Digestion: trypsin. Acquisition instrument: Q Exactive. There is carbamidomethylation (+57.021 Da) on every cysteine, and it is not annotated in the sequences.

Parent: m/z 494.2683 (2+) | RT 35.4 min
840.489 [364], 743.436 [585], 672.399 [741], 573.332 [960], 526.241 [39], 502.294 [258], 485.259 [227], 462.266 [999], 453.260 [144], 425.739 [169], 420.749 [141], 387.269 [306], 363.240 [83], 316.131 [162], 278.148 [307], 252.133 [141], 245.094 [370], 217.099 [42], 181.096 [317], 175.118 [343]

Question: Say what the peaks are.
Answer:
175.118 y1
502.294 y4
573.332 y5
672.399 y6
743.436 y7
840.489 y8
420.749 y8^2
245.094 b2
316.131 b3
181.096 b2-CH4SO
252.133 b3-CH4SO
217.099 a2
462.266 precursor-CH4SO^2
485.259 precursor-H2O^2

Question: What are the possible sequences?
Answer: M[+15.9949]PAVAQ[+0.9840]VVR (confidence 95%)

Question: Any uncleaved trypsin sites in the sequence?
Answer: Missed cleavages: none.

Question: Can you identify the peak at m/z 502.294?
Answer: The ion y4 accounts for m/z 502.294: the last 4 residues (QVVR), charge 1+.